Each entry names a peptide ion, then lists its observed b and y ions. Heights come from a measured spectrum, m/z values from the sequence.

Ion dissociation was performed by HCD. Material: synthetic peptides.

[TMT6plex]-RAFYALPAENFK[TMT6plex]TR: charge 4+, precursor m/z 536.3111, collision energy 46
175.119; 1000 [y1]
193.639; 200 [b1++]
229.158; 90 [b2++]
276.167; 90 [y2]
302.692; 160 [b3++]
384.224; 340 [b4++]
390.750; 30 [y4++]
397.894; 20 [y8+++]
419.742; 630 [b5++]
447.772; 190 [y5++]
457.308; 50 [b2]
476.284; 510 [b6++]
512.293; 70 [y6++]
524.811; 130 [b7++]
547.811; 290 [y7++]
560.329; 140 [b8++]
596.338; 580 [y8++]
604.377; 100 [b3]
624.851; 50 [b9++]
652.880; 60 [y9++]
688.398; 30 [y10++]
767.440; 250 [b4]
838.477; 300 [b5]
843.464; 30 [y12++]
894.536; 30 [y5]
951.561; 110 [b6]
1023.578; 40 [y6]
1094.616; 40 [y7]
1191.668; 40 [y8]

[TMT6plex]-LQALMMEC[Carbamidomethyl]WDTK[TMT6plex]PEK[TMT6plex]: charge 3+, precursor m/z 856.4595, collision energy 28
343.254; 290 [b1]
376.276; 260 [y1]
471.313; 230 [b2]
480.318; 130 [y4++]
505.318; 30 [y2]
530.842; 1000 [y5++]
542.350; 220 [b3]
588.355; 100 [y6++]
602.371; 690 [y3]
655.434; 290 [b4]
681.395; 70 [y7++]
761.410; 140 [y8++]
786.474; 240 [b5]
825.932; 80 [y9++]
891.452; 130 [y10++]
917.515; 140 [b6]
956.972; 130 [y11++]
959.629; 60 [y4]
983.504; 350 [b12++]
1013.514; 140 [y12++]
1046.558; 190 [b7]
1049.033; 170 [y13++]
1060.677; 90 [y5]
1096.551; 90 [b14++]
1113.062; 180 [y14++]
1175.704; 80 [y6]
1361.783; 40 [y7]
1507.694; 300 [b10]
1521.814; 40 [y8]
1650.856; 30 [y9]
1781.897; 30 [y10]

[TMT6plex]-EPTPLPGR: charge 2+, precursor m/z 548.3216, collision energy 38
175.119; 330 [y1]
232.140; 20 [y2]
270.169; 20 [y5++]
329.193; 220 [y3]
359.213; 1000 [b1]
456.266; 30 [b2]
557.313; 180 [b3]
640.378; 10 [y6]
737.430; 470 [y7]
767.450; 180 [b5]
921.524; 40 [b7]

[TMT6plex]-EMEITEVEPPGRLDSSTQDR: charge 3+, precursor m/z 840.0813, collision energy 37
175.119; 290 [y1]
359.213; 150 [b1]
490.253; 60 [b2]
539.268; 10 [y9++]
616.305; 20 [y11++]
619.296; 250 [b3]
664.831; 1000 [y12++]
693.316; 220 [y6]
732.380; 130 [b4]
778.887; 70 [y14++]
799.408; 40 [b12++]
833.428; 90 [b5]
893.932; 30 [y16++]
913.464; 70 [b14++]
921.427; 50 [y8]
950.474; 40 [y17++]
962.470; 220 [b6]
1061.539; 120 [b7]
1080.516; 50 [y19++]
1172.562; 80 [b19++]
1190.581; 150 [b8]

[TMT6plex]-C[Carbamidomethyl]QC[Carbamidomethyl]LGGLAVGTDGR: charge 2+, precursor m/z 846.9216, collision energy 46
175.119; 310 [y1]
232.140; 1000 [y2]
347.167; 70 [y3]
390.201; 320 [b1]
448.215; 10 [y4]
505.237; 40 [y5]
518.259; 200 [b2]
604.305; 20 [y6]
675.342; 30 [y7]
678.290; 230 [b3]
788.426; 20 [y8]
791.374; 60 [b4]
845.448; 20 [y9]
848.396; 120 [b5]
902.469; 30 [y10]
905.417; 270 [b6]
1015.553; 20 [y11]
1018.501; 50 [b7]
1089.538; 20 [b8]
1188.607; 10 [b9]

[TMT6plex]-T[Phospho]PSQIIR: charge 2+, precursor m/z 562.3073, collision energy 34
175.119; 370 [y1]
288.203; 50 [y2]
401.287; 60 [y3]
411.184; 550 [b1]
529.346; 80 [y4]
616.378; 40 [y5]
713.430; 1000 [y6]
723.328; 70 [b4]
836.412; 90 [b5]
949.496; 50 [b6]

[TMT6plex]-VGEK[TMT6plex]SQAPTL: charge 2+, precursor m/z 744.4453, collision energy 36
233.150; 150 [y2]
329.239; 240 [b1]
330.202; 330 [y3]
386.260; 40 [b2]
401.239; 50 [y4]
480.300; 160 [b5++]
487.298; 50 [y7++]
515.303; 120 [b3]
544.329; 1000 [b6++]
579.848; 920 [b7++]
628.374; 90 [b8++]
678.898; 210 [b9++]
872.561; 40 [b4]
959.593; 50 [b5]
973.588; 110 [y7]
1087.651; 150 [b6]
1158.688; 120 [b7]
1159.652; 180 [y9]

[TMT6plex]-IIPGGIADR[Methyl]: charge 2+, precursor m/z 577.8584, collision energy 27
189.135; 950 [y1]
343.254; 570 [b1]
350.193; 20 [y7++]
406.735; 20 [y8++]
456.338; 1000 [b2]
545.304; 30 [y5]
602.326; 40 [y6]
610.413; 30 [b4]
667.434; 50 [b5]
699.378; 920 [y7]
780.518; 70 [b6]
812.462; 370 [y8]
851.555; 50 [b7]
966.582; 540 [b8]

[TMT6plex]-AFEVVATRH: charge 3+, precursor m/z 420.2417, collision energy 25
156.077; 60 [y1]
207.116; 10 [y3++]
242.635; 100 [y4++]
292.169; 220 [y5++]
301.207; 40 [b1]
312.178; 30 [y2]
341.703; 30 [y6++]
413.226; 250 [y3]
448.276; 210 [b2]
484.263; 1000 [y4]
552.324; 80 [b8++]
577.318; 930 [b3]
583.331; 510 [y5]
676.387; 800 [b4]
682.399; 50 [y6]
775.455; 70 [b5]

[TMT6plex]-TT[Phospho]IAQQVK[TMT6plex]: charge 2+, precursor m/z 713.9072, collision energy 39
331.218; 310 [b1]
376.276; 1000 [y1]
475.344; 360 [y2]
512.232; 60 [b2]
603.403; 290 [y3]
731.461; 230 [y4]
802.498; 530 [y5]
915.582; 310 [y6]

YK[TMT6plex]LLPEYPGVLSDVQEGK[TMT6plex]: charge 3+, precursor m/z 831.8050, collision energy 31
345.703; 40 [y4++]
374.252; 10 [b4++]
376.276; 440 [y1]
395.237; 10 [y5++]
422.778; 20 [b5++]
433.297; 790 [y2]
487.300; 70 [b6++]
521.328; 140 [b2]
552.809; 20 [y8++]
562.340; 640 [y3]
568.831; 150 [b7++]
617.358; 50 [b8++]
634.413; 350 [b3]
645.868; 140 [b9++]
679.380; 530 [y11++]
690.398; 820 [y4]
695.403; 290 [b10++]
747.497; 1000 [b4]
751.945; 90 [b11++]
760.912; 120 [y12++]
789.467; 380 [y5]
795.461; 80 [b12++]
844.549; 20 [b5]
852.974; 110 [b13++]
873.959; 80 [y14++]
902.508; 50 [b14++]
904.494; 350 [y6]
930.501; 30 [y15++]
973.592; 340 [b6]
991.526; 770 [y7]
1059.570; 60 [b17++]
1104.610; 460 [y8]
1136.655; 830 [b7]
1203.678; 60 [y9]
1260.700; 110 [y10]
1290.729; 50 [b9]
1357.752; 350 [y11]
1389.798; 90 [b10]
1502.882; 40 [b11]
1704.941; 30 [b13]
1746.911; 20 [y14]

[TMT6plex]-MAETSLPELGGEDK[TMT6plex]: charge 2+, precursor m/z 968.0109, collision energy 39
361.211; 480 [b1]
376.276; 960 [y1]
432.248; 380 [b2]
491.303; 230 [y2]
537.287; 30 [y8++]
561.290; 570 [b3]
620.345; 60 [y3]
662.338; 440 [b4]
677.367; 190 [y4]
734.388; 390 [y5]
749.370; 1000 [b5]
847.472; 320 [y6]
862.454; 460 [b6]
976.515; 70 [y7]
1073.568; 950 [y8]
1088.550; 130 [b8]
1186.652; 100 [y9]
1201.634; 60 [b9]
1258.655; 20 [b10]
1273.684; 80 [y10]
1374.731; 90 [y11]
1444.719; 20 [b12]
1503.774; 30 [y12]
1559.746; 50 [b13]
1574.811; 40 [y13]